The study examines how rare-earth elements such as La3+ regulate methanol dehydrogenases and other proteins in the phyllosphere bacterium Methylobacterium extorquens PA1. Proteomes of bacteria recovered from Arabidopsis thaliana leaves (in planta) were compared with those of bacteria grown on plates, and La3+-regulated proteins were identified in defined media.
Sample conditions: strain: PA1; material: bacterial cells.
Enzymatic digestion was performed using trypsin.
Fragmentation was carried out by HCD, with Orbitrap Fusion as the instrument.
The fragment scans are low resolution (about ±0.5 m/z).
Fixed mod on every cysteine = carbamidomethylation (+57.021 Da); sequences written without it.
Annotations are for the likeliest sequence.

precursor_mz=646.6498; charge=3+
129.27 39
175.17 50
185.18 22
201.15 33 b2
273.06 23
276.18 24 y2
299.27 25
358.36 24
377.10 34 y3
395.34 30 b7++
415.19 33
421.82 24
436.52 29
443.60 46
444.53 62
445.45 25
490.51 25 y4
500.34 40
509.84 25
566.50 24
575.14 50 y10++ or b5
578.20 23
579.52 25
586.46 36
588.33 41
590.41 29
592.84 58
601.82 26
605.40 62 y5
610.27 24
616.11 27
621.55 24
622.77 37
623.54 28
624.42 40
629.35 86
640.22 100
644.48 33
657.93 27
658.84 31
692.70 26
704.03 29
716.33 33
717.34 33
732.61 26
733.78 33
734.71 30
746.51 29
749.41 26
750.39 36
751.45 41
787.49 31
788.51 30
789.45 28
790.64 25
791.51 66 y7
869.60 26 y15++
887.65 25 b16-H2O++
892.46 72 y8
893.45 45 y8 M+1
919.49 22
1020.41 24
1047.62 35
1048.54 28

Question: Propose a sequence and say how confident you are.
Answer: {"LSM(+15.99)KVVDQETGEDLTEK": "99%"}

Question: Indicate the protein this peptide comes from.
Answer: Polyribonucleotide nucleotidyltransferase (pnp, A9W8P8), residues 688 to 704.

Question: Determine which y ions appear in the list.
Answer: y2, y3, y4, y5, y7, y8 and y15.

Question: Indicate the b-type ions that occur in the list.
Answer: b2 and b7.